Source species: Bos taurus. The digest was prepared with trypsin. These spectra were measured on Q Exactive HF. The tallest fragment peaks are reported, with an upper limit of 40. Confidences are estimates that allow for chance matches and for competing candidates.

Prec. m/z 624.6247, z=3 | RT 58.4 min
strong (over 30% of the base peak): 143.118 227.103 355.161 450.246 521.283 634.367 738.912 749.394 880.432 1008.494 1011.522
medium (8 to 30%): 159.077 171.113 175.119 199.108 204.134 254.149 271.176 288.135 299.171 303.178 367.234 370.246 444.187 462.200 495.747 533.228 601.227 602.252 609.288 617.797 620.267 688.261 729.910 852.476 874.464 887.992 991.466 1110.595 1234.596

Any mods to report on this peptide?
No.

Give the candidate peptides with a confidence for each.
ASFSSASPEQMDLAFQR
Match probability: 0.99

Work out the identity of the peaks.
y1 175.119; y2 303.178; y3 450.246; y4 521.283; y5 634.367; y6 749.394; y7 880.432; y8 1008.494; y10 1234.596; y10^2 617.797; b2 159.077; y8-17 991.466; y8-18^2 495.747; y10-17^2 609.288; b3-18 288.135; b5-18 462.200; b7-18 620.267; int PE-28 199.108; int PE 227.103; int PEQ 355.161; int PEQMD 601.227

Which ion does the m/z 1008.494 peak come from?
mz=1008.494; ion=y8; description=the last 8 residues (QMDLAFQR), charge 1+

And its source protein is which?
Kynurenine/alpha-aminoadipate aminotransferase, mitochondrial (AADAT, Q5E9N4), residues 400 to 416.

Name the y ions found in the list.
y1, y2, y3, y4, y5, y6, y7, y8 and y10.